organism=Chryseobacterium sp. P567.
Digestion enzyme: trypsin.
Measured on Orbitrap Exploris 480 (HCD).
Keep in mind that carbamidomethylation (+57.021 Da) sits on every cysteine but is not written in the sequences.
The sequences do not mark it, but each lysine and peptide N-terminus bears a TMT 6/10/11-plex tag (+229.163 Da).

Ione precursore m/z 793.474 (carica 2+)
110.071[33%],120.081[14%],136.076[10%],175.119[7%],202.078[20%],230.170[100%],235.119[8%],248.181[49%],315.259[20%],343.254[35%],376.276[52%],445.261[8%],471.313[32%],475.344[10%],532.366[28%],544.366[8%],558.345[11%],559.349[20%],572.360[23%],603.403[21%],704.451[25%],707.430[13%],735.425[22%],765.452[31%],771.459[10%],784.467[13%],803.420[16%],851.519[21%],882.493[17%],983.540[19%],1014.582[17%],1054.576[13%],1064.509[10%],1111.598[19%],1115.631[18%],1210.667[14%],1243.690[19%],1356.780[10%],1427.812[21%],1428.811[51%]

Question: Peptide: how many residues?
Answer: It has 10 residues.

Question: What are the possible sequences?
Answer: LQTYFTAGVK
Conf.: near certain

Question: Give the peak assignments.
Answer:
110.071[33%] none,120.081[14%] imm F,136.076[10%] imm Y,175.119[7%] none,202.078[20%] none,230.170[100%] whole tag,235.119[8%] none,248.181[49%] none,315.259[20%] a1,343.254[35%] b1,376.276[52%] y1,445.261[8%] none,471.313[32%] b2,475.344[10%] y2,532.366[28%] y3,544.366[8%] a3,558.345[11%] none,559.349[20%] none,572.360[23%] b3,603.403[21%] y4,704.451[25%] y5,707.430[13%] a4,735.425[22%] b4,765.452[31%] none,771.459[10%] none,784.467[13%] precursor-H2O 2+,803.420[16%] none,851.519[21%] y6,882.493[17%] b5,983.540[19%] b6,1014.582[17%] y7,1054.576[13%] b7,1064.509[10%] none,1111.598[19%] b8,1115.631[18%] y8,1210.667[14%] b9,1243.690[19%] y9,1356.780[10%] none,1427.812[21%] none,1428.811[51%] none

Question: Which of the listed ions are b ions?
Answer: b1, b2, b3, b4, b5, b6, b7, b8 and b9.

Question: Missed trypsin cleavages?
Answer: No missed cleavages.

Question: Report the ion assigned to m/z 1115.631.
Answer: m/z 1115.631 represents y8, namely the last 8 residues (TYFTAGVK), charge 1+.